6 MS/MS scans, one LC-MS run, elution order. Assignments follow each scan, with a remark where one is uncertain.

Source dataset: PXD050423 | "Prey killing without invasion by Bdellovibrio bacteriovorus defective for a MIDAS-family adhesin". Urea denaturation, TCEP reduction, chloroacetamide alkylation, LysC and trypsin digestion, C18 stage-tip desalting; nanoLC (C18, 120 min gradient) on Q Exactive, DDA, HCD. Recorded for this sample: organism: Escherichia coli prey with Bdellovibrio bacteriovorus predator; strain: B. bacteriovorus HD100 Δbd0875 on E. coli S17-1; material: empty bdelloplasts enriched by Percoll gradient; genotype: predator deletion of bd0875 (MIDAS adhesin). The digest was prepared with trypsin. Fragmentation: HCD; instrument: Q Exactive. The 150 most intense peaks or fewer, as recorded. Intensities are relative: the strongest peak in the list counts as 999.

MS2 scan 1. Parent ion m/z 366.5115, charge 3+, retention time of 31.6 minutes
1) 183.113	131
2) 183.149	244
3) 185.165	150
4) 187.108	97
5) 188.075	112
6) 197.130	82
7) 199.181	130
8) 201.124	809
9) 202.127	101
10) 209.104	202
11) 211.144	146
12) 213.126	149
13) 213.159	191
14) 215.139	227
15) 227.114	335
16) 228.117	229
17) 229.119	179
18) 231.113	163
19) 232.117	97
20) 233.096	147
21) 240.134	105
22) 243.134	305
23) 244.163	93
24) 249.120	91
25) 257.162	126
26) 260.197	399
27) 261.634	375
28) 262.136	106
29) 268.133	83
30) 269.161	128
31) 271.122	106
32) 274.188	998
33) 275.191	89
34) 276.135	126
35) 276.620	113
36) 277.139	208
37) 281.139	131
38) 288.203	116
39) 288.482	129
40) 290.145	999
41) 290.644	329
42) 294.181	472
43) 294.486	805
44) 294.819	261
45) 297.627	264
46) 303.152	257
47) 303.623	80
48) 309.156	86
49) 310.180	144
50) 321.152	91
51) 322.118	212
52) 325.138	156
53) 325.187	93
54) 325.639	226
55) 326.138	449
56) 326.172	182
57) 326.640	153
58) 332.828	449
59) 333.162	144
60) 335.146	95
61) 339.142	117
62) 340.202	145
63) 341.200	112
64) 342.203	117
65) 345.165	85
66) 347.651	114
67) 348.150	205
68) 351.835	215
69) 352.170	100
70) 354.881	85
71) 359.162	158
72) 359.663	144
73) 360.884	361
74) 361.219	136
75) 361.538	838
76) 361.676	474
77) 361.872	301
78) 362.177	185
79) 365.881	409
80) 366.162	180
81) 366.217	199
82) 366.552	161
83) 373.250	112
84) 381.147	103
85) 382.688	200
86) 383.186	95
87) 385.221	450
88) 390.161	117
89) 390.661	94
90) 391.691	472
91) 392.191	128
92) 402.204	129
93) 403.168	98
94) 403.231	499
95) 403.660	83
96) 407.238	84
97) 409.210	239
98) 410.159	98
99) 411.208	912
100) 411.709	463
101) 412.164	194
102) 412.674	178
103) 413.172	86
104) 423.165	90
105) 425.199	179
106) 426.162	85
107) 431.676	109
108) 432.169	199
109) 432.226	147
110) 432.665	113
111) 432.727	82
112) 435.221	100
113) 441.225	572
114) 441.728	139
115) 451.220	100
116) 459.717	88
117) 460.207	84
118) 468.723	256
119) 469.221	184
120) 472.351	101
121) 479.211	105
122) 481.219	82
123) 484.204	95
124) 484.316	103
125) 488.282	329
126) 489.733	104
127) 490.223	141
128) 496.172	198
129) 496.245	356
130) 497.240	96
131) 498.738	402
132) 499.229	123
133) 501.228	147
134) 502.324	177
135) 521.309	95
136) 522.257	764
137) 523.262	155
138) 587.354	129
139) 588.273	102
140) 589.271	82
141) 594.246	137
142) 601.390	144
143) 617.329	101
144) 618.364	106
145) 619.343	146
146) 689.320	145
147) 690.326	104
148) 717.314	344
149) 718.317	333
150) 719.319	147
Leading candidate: TDVLIDEVR, carrying a calcium ion in place of two protons (+37.947 Da) at an undetermined site
Match probability: 90%
Observed mass: 1096.513 Da
Peak assignments: 257.162 -> y2-NH3 | 274.188 -> y2 | 275.191 -> y2 isotope | 294.486 -> y7 3+ | 294.819 -> y7 3+ isotope | 332.828 -> y8 3+ | 333.162 -> y8 3+ isotope | 335.146 -> y5 2+ | 382.688 -> y6-H2O 2+ | 383.186 -> y6-H2O 2+ isotope | 385.221 -> y3-H2O | 391.691 -> y6 2+ | 392.191 -> y6 2+ isotope | 403.231 -> y3 | 441.225 -> y7 2+ | 441.728 -> y7 2+ isotope | 489.733 -> y8-H2O 2+ | 490.223 -> y8-NH3 2+ | 498.738 -> y8 2+

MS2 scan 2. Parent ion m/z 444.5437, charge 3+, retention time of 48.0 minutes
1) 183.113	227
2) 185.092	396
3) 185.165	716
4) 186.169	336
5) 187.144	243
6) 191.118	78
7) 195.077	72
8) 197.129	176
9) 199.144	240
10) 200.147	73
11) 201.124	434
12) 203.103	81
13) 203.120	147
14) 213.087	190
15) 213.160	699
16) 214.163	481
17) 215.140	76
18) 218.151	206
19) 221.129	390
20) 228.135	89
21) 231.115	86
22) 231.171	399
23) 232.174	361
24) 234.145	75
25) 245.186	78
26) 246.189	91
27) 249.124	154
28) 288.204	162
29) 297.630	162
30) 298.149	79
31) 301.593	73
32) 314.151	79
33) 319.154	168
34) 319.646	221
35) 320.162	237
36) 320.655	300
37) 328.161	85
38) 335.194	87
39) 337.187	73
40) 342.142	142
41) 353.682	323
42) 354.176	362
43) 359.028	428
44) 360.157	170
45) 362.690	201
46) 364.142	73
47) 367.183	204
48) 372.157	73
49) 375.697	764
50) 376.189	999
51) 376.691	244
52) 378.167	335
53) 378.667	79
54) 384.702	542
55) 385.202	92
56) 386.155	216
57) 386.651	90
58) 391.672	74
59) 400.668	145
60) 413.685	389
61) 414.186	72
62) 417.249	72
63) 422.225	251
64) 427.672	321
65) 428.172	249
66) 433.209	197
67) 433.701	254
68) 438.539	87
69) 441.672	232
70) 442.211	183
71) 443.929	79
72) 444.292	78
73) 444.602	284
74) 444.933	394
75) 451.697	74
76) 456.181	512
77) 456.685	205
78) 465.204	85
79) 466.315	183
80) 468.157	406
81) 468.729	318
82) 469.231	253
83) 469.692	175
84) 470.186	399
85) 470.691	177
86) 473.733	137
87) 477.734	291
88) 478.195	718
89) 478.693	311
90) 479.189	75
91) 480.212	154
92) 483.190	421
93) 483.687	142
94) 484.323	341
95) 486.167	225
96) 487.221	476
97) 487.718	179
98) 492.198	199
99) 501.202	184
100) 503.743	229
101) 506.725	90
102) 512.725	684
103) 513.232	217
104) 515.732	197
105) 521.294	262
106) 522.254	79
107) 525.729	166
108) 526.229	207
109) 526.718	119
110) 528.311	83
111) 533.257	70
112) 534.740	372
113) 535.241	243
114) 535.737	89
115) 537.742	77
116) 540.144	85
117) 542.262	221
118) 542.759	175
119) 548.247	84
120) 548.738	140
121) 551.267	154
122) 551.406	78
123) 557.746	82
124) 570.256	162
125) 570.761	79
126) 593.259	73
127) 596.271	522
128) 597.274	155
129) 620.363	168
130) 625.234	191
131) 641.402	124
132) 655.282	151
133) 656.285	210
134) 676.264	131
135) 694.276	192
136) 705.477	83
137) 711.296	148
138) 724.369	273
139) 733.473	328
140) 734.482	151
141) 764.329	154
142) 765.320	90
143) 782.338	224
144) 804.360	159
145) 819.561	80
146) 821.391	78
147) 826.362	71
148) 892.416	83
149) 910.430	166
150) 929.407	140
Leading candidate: unknown
Observed mass: 1330.609 Da

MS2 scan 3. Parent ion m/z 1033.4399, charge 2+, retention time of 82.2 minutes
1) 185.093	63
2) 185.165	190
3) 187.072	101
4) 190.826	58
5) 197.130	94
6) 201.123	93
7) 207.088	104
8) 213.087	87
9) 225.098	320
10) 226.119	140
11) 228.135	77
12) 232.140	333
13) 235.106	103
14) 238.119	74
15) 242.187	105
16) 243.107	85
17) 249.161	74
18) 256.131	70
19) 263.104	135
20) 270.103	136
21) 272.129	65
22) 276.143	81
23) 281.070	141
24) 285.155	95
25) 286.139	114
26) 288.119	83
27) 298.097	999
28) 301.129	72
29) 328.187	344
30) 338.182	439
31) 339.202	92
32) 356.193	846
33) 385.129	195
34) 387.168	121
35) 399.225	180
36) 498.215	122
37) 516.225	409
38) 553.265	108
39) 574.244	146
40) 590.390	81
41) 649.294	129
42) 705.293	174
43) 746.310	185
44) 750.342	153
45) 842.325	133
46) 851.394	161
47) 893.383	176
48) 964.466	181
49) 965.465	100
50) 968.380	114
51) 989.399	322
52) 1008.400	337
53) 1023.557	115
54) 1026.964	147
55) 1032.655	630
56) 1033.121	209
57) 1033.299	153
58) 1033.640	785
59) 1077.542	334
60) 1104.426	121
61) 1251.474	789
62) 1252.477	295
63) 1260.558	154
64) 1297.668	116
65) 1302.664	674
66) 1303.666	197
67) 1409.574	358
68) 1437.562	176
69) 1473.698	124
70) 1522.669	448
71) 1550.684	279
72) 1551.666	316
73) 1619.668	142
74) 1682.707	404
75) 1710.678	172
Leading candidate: FDFPDRDDENWLC[+57.0215]HSL
Match probability: 90%
Theoretical neutral mass: 2064.8636 Da
Cleavages seen: 7 of 15
Observed mass: 2064.865 Da
Peak assignments: 201.123 -> y2-H2O | 235.106 -> a2 | 263.104 -> b2 | 338.182 -> y3-H2O | 356.193 -> y3 | 385.129 -> internal C[+57.0215]HS | 498.215 -> y4-H2O | 516.225 -> y4 | 574.244 -> internal NWLC[+57.0215] | 893.383 -> b7 | 1008.400 -> b8 | 1251.474 -> b10 | 1252.477 -> b10 isotope | 1409.574 -> a11 | 1437.562 -> b11 | 1522.669 -> a12 | 1550.684 -> b12 | 1710.678 -> b13

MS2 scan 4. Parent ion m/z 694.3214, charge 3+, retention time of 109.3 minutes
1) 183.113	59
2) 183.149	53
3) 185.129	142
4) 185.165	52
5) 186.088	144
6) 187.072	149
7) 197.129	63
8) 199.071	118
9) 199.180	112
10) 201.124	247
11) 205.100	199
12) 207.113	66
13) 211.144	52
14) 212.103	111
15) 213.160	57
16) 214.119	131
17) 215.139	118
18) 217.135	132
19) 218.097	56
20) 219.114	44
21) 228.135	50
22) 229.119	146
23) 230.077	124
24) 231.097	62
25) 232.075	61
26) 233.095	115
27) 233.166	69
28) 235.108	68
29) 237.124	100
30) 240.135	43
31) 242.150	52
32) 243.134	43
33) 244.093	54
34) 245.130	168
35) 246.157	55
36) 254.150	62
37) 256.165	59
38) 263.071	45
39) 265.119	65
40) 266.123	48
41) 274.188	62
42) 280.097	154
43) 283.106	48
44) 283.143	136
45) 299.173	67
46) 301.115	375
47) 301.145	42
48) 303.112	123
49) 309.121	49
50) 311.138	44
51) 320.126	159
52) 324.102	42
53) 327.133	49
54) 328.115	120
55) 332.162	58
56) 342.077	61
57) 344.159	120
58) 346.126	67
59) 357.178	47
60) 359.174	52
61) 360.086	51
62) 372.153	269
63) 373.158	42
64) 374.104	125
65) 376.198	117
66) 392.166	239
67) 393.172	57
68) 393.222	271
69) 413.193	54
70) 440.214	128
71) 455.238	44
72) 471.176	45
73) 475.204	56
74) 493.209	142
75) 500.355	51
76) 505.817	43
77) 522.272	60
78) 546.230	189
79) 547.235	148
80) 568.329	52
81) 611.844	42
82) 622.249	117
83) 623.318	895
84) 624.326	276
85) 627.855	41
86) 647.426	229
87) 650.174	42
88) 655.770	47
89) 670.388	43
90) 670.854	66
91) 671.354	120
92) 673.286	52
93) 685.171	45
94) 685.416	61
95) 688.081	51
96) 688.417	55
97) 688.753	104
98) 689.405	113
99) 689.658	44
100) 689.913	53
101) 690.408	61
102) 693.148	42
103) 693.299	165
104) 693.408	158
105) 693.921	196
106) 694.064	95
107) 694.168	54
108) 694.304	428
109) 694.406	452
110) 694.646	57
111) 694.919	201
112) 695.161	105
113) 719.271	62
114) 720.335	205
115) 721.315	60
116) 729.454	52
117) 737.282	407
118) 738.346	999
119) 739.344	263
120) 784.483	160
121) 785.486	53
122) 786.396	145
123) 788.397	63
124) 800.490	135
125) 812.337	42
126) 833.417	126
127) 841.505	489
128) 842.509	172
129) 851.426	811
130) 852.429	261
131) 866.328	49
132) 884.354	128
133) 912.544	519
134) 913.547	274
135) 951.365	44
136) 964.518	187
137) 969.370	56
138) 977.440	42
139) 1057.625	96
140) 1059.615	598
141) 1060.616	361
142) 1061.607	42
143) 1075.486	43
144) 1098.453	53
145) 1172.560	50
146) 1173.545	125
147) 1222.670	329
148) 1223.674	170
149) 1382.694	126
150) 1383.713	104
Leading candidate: M[+15.9949]TPFMTEDFLLDTEFAR picked at isotope +1
Match probability: 60%
Alternative assignments: MTPFM[+15.9949]TEDFLLDTEFAR picked at isotope +1 [40%]
Same sequence; the site is what is uncertain.
Observed mass: 2079.942 Da (M+1 peak)
Peak assignments, taking the likeliest candidate: 246.157 -> y2 | 328.115 -> internal TED-H2O | 346.126 -> internal TED | 376.198 -> y3-NH3 | 393.222 -> y3 | 475.204 -> b4-H2O | 493.209 -> b4 | 522.272 -> y4 | 623.318 -> y5 | 624.326 -> y5 isotope | 720.335 -> y6-H2O | 721.315 -> y6-NH3 | 738.346 -> y6 | 739.344 -> y6 isotope | 833.417 -> y7-H2O | 851.426 -> y7 | 852.429 -> y7 isotope | 951.365 -> b8-H2O | 964.518 -> y8 | 969.370 -> b8 | 1098.453 -> b9-H2O

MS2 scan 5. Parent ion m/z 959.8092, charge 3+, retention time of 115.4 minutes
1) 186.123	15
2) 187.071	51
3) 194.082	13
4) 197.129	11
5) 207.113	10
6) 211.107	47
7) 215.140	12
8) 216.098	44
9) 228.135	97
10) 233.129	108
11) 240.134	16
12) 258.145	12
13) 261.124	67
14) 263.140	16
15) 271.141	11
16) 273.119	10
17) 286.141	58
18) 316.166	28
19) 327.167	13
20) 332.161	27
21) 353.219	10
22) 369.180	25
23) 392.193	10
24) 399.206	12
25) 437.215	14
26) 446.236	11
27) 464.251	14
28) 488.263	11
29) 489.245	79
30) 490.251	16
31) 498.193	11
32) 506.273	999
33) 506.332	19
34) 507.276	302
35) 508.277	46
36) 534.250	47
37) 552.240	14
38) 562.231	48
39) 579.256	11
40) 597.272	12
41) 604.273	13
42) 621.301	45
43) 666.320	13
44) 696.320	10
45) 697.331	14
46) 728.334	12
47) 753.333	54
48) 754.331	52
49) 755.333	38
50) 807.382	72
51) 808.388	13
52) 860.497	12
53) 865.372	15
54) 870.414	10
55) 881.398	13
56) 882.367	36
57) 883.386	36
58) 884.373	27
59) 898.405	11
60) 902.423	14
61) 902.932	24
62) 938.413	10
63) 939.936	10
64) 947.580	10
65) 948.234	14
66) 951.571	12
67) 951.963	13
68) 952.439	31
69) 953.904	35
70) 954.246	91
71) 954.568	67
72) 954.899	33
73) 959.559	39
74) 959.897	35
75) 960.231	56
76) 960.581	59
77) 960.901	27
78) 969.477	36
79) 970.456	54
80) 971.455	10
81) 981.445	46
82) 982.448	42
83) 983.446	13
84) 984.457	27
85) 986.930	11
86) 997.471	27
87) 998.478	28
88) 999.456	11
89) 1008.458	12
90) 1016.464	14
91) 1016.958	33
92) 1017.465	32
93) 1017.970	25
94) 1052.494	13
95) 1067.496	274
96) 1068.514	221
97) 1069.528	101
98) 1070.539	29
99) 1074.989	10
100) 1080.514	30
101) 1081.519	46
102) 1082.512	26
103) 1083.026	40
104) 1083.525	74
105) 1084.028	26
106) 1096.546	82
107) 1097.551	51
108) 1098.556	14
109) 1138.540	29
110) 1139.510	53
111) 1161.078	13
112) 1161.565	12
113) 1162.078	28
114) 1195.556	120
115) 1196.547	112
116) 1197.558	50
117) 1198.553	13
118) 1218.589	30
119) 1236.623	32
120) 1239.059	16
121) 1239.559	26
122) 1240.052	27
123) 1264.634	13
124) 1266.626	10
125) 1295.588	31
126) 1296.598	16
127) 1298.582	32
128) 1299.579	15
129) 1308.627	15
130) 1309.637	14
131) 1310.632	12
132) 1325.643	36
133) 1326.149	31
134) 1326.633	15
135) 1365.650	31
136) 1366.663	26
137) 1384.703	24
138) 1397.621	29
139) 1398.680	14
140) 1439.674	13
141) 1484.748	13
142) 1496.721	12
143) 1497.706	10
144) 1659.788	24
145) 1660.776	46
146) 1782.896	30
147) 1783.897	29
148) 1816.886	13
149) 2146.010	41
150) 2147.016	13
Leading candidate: no peptide assigned
Observed mass: 2876.406 Da

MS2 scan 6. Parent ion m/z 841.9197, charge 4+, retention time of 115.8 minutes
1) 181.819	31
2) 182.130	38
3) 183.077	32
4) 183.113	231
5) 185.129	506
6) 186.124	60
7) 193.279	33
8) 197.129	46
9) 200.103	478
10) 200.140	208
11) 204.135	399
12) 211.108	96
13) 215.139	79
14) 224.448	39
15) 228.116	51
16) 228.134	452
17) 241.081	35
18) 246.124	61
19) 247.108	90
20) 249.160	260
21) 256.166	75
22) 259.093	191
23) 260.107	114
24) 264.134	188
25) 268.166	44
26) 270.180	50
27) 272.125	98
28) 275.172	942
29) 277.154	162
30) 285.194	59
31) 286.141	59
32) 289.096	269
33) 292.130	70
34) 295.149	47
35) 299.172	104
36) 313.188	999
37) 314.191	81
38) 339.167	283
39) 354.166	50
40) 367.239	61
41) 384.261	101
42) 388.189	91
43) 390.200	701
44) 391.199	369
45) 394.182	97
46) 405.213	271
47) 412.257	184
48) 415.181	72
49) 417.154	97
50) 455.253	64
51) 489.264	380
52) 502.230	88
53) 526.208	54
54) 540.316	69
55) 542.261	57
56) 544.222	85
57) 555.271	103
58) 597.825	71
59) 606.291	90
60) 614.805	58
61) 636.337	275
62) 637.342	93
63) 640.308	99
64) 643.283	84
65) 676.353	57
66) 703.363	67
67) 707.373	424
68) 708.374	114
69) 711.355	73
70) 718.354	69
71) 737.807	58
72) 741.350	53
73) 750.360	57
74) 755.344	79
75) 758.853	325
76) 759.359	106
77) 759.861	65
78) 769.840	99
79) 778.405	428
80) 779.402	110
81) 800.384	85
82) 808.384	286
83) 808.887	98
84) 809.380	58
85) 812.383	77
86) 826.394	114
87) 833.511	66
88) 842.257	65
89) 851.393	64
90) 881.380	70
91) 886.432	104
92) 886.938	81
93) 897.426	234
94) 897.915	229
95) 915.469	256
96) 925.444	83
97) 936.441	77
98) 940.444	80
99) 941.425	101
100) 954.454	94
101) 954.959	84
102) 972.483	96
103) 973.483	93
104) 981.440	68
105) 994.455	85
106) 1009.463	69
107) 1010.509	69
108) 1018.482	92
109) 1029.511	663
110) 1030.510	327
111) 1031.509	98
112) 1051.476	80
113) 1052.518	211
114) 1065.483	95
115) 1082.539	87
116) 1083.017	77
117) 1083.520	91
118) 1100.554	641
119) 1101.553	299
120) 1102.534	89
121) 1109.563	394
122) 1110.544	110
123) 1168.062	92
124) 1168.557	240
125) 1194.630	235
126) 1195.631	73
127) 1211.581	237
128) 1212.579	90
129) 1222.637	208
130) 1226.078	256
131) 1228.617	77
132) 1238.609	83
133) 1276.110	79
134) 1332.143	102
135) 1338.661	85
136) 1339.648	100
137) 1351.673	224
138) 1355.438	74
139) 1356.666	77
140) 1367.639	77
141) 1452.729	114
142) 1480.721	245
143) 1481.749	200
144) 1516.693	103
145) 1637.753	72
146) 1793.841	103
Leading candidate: IAQVQYLVDGLEEIGVVC[+57.0215]QQAGGHAAFVDAGK + a sodium ion in place of a proton (+21.982 Da) (site open)
Match probability: 90%
Observed mass: 3363.650 Da
Peak assignments: 185.129 -> b2 | 186.124 -> y2-H2O | 200.103 -> internal AQ | 200.140 -> internal QV-CO | 204.135 -> y2 | 228.134 -> internal QV | 241.081 -> internal EE-H2O | 249.160 -> internal YL-CO | 256.166 -> internal GVV | 259.093 -> internal EE | 260.107 -> internal VC[+57.0215] | 264.134 -> internal QY-CO | 270.180 -> internal IGV | 275.172 -> y3 | 277.154 -> internal YL | 285.194 -> a3 | 286.141 -> internal VDA | 289.096 -> internal C[+57.0215]Q | 292.130 -> internal QY | 299.172 -> internal AQV | 313.188 -> b3 | 314.191 -> b3 isotope | 384.261 -> a4 | 390.200 -> y4 | 391.199 -> internal VQY | 405.213 -> internal QYL | 412.257 -> b4 | 417.154 -> internal C[+57.0215]QQ | 489.264 -> y5 | 540.316 -> b5 | 542.261 -> y12-NH3 2+ | 606.291 -> y13-NH3 2+ | 614.805 -> y13 2+ | 636.337 -> y6 | 637.342 -> y6 isotope | 707.373 -> y7 | 708.374 -> y7 isotope | 758.853 -> y15 2+ | 759.359 -> y15 2+ isotope | 759.861 -> y15 2+ 2nd isotope | 778.405 -> y8 | 779.402 -> y8 isotope | 808.384 -> y16 2+ | 808.887 -> y16 2+ isotope | 886.432 -> y18 2+ | 886.938 -> y18 2+ isotope | 915.469 -> y9 | 972.483 -> y10 | 973.483 -> y10 isotope | 1029.511 -> y11 | 1030.510 -> y11 isotope | 1031.509 -> y11 2nd isotope | 1082.539 -> y12-H2O | 1100.554 -> y12 | 1101.553 -> y12 isotope | 1109.563 -> b10 | 1211.581 -> y13-NH3 | 1212.579 -> y13-NH3 isotope | 1222.637 -> b11 | 1228.617 -> y13 | 1338.661 -> y14-H2O | 1339.648 -> y14-NH3 | 1351.673 -> b12 | 1356.666 -> y14 | 1452.729 -> a13 | 1480.721 -> b13 | 1516.693 -> y15